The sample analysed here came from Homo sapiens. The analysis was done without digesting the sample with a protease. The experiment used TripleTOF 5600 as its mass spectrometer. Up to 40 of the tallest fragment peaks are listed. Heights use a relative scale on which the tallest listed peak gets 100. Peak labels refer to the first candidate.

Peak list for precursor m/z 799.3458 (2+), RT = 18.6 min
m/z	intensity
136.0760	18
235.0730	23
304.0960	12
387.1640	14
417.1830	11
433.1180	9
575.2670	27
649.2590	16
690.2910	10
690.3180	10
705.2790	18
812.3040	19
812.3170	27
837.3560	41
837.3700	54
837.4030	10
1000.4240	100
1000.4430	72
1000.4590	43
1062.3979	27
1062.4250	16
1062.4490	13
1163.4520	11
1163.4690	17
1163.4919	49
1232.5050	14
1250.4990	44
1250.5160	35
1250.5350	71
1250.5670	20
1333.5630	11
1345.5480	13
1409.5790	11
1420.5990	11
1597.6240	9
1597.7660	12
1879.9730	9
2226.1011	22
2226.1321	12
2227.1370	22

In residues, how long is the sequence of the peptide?
Residues: 13.

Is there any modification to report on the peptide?
Yes (oxidation on M3).

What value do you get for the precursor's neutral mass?
Take the m/z, subtract 1.00728, multiply what remains by 2, and you get 1596.677 Da.

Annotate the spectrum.
575.2670 -> y5, 690.3180 -> y6 +D, 837.3700 -> y7 +F, 1000.4430 -> y8 +Y, 1163.4919 -> y9 +Y, 1250.5350 -> y10 +S, 1409.5790 -> b11, 705.2790 -> b11 2+, 1232.5050 -> y10-H2O, 1333.5630 -> y11-CH4SO, 690.2910 -> y11-H2O 2+, 1420.5990 -> y12-CH4SO, 417.1830 -> b4-H2O, 387.1640 -> internal DRD, 136.0760 -> immonium Y

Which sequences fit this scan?
LSM[Oxidation]SYYFDRDDVA
Certainty: near certain, 99%

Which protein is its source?
Ferritin heavy chain (FTH1, P02794), residues 36 to 48.

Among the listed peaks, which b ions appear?
b11.

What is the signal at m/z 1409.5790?
m/z 1409.5790 is assigned as b11, that is, the first 11 residues (LSMSYYFDRDD), charge 1+.

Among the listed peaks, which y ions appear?
y5, y6, y7, y8, y9 and y10.